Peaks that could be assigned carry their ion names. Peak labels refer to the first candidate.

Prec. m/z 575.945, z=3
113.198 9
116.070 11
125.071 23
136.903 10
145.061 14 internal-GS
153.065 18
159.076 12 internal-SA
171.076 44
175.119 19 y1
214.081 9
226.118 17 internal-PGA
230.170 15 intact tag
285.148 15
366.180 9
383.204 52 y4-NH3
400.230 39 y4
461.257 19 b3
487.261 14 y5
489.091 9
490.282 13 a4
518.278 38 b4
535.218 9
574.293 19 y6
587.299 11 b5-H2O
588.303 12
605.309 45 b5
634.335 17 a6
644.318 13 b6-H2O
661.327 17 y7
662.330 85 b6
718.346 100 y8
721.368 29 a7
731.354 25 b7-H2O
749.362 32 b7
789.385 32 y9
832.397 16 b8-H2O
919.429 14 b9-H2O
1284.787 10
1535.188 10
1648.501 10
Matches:
1. [TMT6plex]-SGSGSGSTSAGSSSPGAR	secure, 99%
Calculated mass: 1724.8128 Da
Share of listed intensity explained: 77%
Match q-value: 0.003
Protein match: Aspartyl/asparaginyl beta-hydroxylase (ASPH, Q12797)
Location: 16-33
Species: Homo sapiens
Residues whose order the peaks leave open: S1-S3, T8-S9, P15-A17

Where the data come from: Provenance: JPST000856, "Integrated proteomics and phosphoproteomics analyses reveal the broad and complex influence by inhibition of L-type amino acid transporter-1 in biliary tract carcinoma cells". Sample: Homo sapiens. The sample: strain: KKU-100; material: biliary tract cancer cells; extract: whole proteome. The enzyme used for digestion was trypsin. Instrument used: Q Exactive.